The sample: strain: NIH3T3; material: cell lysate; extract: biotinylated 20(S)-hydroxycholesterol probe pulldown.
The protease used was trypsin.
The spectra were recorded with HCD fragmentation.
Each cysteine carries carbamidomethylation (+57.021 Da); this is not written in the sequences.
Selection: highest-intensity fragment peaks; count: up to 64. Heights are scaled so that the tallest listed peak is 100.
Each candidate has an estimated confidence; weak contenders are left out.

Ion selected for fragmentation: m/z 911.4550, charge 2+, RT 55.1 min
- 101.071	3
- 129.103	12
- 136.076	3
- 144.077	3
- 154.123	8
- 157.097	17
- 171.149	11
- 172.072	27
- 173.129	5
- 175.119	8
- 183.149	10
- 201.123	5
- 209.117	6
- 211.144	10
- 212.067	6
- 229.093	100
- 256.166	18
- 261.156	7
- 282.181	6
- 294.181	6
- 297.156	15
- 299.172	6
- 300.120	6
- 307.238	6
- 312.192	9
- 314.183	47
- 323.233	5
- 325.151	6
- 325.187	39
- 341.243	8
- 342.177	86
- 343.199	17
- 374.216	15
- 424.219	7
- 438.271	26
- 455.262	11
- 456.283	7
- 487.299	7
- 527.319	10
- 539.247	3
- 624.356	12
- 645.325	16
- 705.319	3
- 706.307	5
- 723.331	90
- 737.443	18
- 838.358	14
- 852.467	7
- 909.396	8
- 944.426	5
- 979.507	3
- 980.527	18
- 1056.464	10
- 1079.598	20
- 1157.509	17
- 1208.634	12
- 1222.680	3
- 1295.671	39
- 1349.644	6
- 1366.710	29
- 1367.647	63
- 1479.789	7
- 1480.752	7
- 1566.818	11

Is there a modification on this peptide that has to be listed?
Yes. To report: carbamylation on the N-terminus.

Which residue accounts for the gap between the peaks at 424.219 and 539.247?
The peaks are 115.028 apart, matching aspartate (D) with residue mass 115.027.

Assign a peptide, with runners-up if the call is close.
[+43.0058]-QGLLPLTFADPSDYNK 90%

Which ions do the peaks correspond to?
imm Q (101.071); y_1-H2O (129.103); imm Y (136.076); a_1 (144.077); b_1 (172.072); internal-LP-CO (183.149); internal-LP (211.144); b_2-NH3 (212.067); b_2 (229.093); y_2 (261.156); internal-PLT-H2O (294.181); internal-DPS (300.120); internal-PLT (312.192); a_3 (314.183); b_3-NH3 (325.151); b_3 (342.177); y_3 (424.219); b_4 (455.262); y_4 (539.247); internal-PLTFAD (645.325); y_6-H2O (705.319); y_6-NH3 (706.307); y_6 (723.331); y_7 (838.358); y_8 (909.396); y_9 (1056.464); y_10 (1157.509); y_12-H2O (1349.644); y_12 (1367.647)

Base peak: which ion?
That peak, m/z 229.093, is b_2: the first 2 residues (QG), charge 1+.